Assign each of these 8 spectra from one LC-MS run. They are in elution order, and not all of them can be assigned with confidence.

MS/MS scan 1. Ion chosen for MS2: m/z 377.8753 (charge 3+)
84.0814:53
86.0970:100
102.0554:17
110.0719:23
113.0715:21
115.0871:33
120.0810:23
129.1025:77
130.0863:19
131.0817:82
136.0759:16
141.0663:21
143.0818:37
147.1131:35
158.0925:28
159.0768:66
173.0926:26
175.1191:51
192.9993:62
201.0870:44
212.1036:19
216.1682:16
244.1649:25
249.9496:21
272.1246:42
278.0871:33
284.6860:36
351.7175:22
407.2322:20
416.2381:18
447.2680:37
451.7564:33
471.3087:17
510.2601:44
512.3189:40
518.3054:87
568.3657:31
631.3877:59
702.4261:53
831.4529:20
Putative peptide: ASAAEALASGKR (confidence 99%)
Molecular formula: C46H82N16O17 | Theoretical neutral mass: 1130.6044 Da | Precursor mass error: -0.3 ppm | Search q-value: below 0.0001 | Order taken from the database: A1-S2, S9-K11
Fragment ions: 84.0814 (Imm-K-NH3); 86.0970 (Imm-L/I); 102.0554 (Imm-E); 115.0871 (internal-AA-CO); 131.0817 (a2); 141.0663 (b2-H2O); 143.0818 (internal-AA); 158.0925 (y1-NH3); 159.0768 (b2); 173.0926 (internal-AE-CO); 175.1191 (y1); 201.0870 (internal-AE); 212.1036 (b3-H2O); 272.1246 (internal-AAE); 351.7175 (y7++); 407.2322 (y8-H2O++); 416.2381 (y8++); 447.2680 (y4); 451.7564 (y9++); 518.3054 (y5); 631.3877 (y6); 702.4261 (y7)

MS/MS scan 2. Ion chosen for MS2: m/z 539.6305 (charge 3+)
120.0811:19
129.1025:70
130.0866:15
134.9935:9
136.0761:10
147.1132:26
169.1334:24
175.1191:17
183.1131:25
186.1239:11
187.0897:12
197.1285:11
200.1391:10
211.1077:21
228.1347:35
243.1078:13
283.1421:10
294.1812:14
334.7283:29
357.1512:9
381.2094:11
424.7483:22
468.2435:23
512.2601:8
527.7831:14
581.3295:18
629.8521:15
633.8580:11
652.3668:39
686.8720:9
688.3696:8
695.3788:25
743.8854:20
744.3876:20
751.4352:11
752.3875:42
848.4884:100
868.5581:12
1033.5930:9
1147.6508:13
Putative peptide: LNNQNGKPVALSSFK (confidence 99%)
Molecular formula: C71H117N21O22 | Theoretical neutral mass: 1615.8682 Da | Precursor mass error: +0.9 ppm | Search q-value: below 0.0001 | Order taken from the database: L1-N2, N3-Q4, N5-K7
Fragment ions: 120.0811 (Imm-F); 129.1025 (y1-H2O); 130.0866 (y1-NH3); 147.1132 (y1); 169.1334 (internal-PV-CO); 186.1239 (internal-GK); 197.1285 (internal-PV); 200.1391 (a2); 211.1077 (b2-NH3); 228.1347 (b2); 243.1078 (internal-NQ); 294.1812 (y2); 357.1512 (internal-NNQ); 381.2094 (y3); 424.7483 (y8++); 468.2435 (y4); 581.3295 (y5); 652.3668 (y6); 686.8720 (y13-NH3++); 695.3788 (y13++); 743.8854 (y14-NH3++); 744.3876 (y14-NH3++ M+1); 751.4352 (y7); 848.4884 (y8); 1147.6508 (y11)

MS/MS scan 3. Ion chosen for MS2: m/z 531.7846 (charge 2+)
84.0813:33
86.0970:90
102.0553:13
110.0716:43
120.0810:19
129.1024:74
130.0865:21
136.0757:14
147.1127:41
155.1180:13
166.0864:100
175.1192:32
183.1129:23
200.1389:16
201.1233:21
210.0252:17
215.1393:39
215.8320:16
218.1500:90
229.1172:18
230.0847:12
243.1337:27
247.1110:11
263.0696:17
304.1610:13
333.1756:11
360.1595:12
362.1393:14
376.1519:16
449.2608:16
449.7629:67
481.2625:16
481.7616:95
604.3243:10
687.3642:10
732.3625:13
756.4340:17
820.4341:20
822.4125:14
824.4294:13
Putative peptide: LEATM(+15.99)LNVR (confidence 90%)
Molecular formula: C44H79N13O15S | Theoretical neutral mass: 1061.5539 Da | Precursor mass error: +0.7 ppm | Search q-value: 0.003 | Order taken from the database: L1-E2, A3-V8
Fragment ions: 86.0970 (Imm-L/I); 102.0553 (Imm-E); 175.1192 (y1); 215.1393 (a2); 243.1337 (b2); 732.3625 (y6-NH3); 756.4340 (y7-CH4SO); 820.4341 (y7)

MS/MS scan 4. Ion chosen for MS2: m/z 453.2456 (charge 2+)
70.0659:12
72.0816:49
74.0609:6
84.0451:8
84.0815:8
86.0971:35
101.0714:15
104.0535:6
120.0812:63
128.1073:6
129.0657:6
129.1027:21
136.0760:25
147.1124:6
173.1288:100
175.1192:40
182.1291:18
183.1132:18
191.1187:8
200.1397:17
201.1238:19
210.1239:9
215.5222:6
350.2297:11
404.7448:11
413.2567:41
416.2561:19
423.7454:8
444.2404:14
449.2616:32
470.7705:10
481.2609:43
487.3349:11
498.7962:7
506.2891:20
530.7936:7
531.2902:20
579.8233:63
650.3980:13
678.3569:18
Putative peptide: QVFDGAIR (confidence 99%)
Molecular formula: C40H64N12O12 | Theoretical neutral mass: 904.4767 Da | Precursor mass error: -0.0 ppm | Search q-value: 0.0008 | Order taken from the database: Q1-V2, G5-I7
Fragment ions: 72.0816 (Imm-V); 84.0451 (Imm-Q-NH3); 86.0971 (Imm-L/I); 101.0714 (a1); 120.0812 (Imm-F); 175.1192 (y1); 200.1397 (a2); 210.1239 (b2-H2O); 416.2561 (y4); 444.2404 (parent-H2O++); 531.2902 (y5); 678.3569 (y6)

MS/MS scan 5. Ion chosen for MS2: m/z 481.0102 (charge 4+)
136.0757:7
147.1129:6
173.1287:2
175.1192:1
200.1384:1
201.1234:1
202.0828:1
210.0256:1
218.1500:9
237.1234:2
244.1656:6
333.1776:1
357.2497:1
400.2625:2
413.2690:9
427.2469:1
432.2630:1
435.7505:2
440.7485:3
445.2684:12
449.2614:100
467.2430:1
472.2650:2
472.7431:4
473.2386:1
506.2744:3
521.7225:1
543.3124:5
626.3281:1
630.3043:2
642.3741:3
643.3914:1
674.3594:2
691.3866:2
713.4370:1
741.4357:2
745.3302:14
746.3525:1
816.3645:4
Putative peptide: TRTFPAKEGGYAVADLPK (confidence 90%)
Molecular formula: C87H137N23O26 | Theoretical neutral mass: 1920.0105 Da | Precursor mass error: +0.6 ppm | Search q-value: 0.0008 | Order taken from the database: T1-F4, P5-A6, K7-A12, A14-D15
Fragment ions: 136.0757 (Imm-Y); 147.1129 (y1); 244.1656 (y2); 357.2497 (y3); 506.2744 (b4); 543.3124 (y5); 642.3741 (y6); 674.3594 (b6)

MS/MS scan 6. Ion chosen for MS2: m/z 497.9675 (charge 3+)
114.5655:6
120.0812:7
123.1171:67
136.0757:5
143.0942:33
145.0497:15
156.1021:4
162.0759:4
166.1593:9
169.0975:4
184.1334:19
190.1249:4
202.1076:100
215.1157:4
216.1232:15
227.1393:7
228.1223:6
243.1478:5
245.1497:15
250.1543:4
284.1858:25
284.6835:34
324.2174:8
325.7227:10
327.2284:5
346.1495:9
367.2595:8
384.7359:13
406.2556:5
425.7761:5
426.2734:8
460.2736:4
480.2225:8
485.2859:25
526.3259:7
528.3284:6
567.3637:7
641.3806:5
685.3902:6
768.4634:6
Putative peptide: LPPAVQILDKELR (confidence 60%) or anything else (confidence 40%)
Fragment ions: 460.2736 (y12+++); 641.3806 (y11++)

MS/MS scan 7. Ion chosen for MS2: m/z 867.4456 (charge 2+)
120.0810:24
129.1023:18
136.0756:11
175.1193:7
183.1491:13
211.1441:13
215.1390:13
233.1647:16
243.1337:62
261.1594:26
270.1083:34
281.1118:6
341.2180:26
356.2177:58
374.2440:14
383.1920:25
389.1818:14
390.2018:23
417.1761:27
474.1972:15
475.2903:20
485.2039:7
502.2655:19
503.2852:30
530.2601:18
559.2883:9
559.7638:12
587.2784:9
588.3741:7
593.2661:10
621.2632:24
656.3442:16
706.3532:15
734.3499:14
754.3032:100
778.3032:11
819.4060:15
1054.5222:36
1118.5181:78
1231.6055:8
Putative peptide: LELFLPSDYPM(+15.99)APPK (confidence 99%)
Molecular formula: C82H124N16O23S | Theoretical neutral mass: 1732.8746 Da | Precursor mass error: +1.2 ppm | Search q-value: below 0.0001 | Order taken from the database: L1-E2, P6-D8, M11-A12, P13-K15
Fragment ions: 120.0810 (Imm-F); 129.1023 (y1-H2O); 136.0756 (Imm-Y); 183.1491 (internal-LP-CO); 211.1441 (internal-LP); 215.1390 (a2); 233.1647 (internal-LF-CO); 243.1337 (b2); 261.1594 (internal-LF); 341.2180 (y3); 356.2177 (b3); 374.2440 (internal-LFL); 390.2018 (internal-ELF); 475.2903 (a4); 503.2852 (b4); 559.2883 (y5); 559.7638 (y10++); 656.3442 (y6); 819.4060 (y7); 1054.5222 (y10-CH4SO); 1118.5181 (y10); 1231.6055 (y11)

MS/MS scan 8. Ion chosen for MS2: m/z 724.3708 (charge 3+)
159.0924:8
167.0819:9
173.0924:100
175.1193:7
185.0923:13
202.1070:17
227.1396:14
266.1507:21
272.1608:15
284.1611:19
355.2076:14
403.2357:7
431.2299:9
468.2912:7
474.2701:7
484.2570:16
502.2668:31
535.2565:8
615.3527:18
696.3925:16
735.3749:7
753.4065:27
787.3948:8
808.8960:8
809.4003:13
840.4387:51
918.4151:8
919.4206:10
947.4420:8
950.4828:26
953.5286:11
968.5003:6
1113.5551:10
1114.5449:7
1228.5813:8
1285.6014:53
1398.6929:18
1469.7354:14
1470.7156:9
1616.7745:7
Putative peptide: TAVPSVFAIGDC(+57.02)ISGPMLAHK (confidence 99%)
Molecular formula: C96H155N25O28S2 | Theoretical neutral mass: 2170.0915 Da | Precursor mass error: -0.4 ppm | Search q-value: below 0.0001 | Order taken from the database: T1-A2, P4-V6, P16-M17, A19-K21
Fragment ions: 167.0819 (internal-PS-H2O); 173.0924 (b2); 185.0923 (internal-PS); 266.1507 (internal-VPS-H2O); 272.1608 (b3); 284.1611 (internal-VPS); 355.2076 (y3); 431.2299 (internal-PSVF); 468.2912 (y4); 502.2668 (internal-PSVFA); 615.3527 (internal-PSVFAI); 696.3925 (y6); 735.3749 (y14++); 753.4065 (y7); 808.8960 (y15++); 809.4003 (y15++ M+1); 840.4387 (y8); 950.4828 (y18++); 953.5286 (y9); 1113.5551 (y10); 1228.5813 (y11); 1285.6014 (y12); 1398.6929 (y13); 1469.7354 (y14); 1616.7745 (y15)

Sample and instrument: The analysed material came from Ectocarpus siliculosus. The sample: strain: Ec32; material: histones from isolated nuclei; extract: acid-extracted histones, SDS-PAGE gel band, protease digest. Peptides were produced with trypsin as the protease. Instrument: Q Exactive HF-X, HCD.